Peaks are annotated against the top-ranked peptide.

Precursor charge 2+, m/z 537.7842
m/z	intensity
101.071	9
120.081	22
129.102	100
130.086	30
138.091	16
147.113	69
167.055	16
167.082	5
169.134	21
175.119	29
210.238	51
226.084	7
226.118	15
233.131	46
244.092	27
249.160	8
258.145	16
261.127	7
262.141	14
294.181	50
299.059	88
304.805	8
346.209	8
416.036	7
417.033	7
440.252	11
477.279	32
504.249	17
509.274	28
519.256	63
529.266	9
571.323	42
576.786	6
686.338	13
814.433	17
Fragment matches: y1 +K (147.113) | y3 +AQ (346.209) | y5 +PQ (571.323) | b2 +M[+15.9949]L (261.127) | b4 +KD (504.249) | y1-H2O (129.102) | y1-NH3 (130.086) | y2-NH3 (258.145) | b4-CH4SO (440.252) | a2 (233.131) | immonium Q (101.071)
Candidate: M[+15.9949]LKDPQAQK (high)
Matched intensity: 39%
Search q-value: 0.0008
Protein: Uncharacterized protein YjlC (yjlC, O34633)
Location: 113-121
Protein's organism: Bacillus subtilis
Neutral mass: 1073.554 Da
Residues the ladder does not order: M1-L2, K3-D4, P5-Q6, A7-Q8

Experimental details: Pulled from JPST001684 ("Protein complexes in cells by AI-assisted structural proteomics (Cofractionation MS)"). The sample under study is from Bacillus subtilis subsp. subtilis str. 168. The sample: strain: 168. The digest was prepared with trypsin. MS instrument: Q Exactive.